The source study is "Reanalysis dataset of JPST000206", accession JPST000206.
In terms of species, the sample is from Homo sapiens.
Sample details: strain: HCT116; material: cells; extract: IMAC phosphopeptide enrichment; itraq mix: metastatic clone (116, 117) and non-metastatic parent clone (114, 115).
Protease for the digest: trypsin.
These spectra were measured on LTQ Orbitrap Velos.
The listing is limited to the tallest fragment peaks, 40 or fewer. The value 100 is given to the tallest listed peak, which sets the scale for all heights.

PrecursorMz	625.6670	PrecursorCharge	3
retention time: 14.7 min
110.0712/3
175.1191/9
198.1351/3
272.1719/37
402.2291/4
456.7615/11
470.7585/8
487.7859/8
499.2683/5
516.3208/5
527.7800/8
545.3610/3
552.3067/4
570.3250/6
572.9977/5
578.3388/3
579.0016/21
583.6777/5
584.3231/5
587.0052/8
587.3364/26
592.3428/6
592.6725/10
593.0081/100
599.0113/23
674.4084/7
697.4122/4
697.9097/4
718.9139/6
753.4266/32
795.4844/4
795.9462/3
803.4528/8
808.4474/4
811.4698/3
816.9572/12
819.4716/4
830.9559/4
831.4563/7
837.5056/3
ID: [iTRAQ4plex]-GAK[iTRAQ4plex]EEHGGLIRS[Phospho]PR 99%
PTMs: an iTRAQ 4-plex tag on the N-terminus, an iTRAQ 4-plex tag on K3 and phosphorylation on S12
Calculated mass: 1873.9767 Da
Cleavages seen: 10 of 13
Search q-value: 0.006
Order not fixed by the main ion series: G1-K3, I10-R11
Explained peaks:
prec-H3PO4+++: 593.0081
y2: 272.1719
b12-H3PO4++: 753.4266
y1: 175.1191
b5: 803.4528
y9-H3PO4++: 487.7859
b6++: 470.7585
b8++: 527.7800
b4: 674.4084
b11++: 718.9139
b9++: 584.3231
b7++: 499.2683
b5++: 402.2291
y10-H3PO4++: 552.3067
imm(H): 110.0712
b3: 545.3610
y8-H3PO4: 837.5056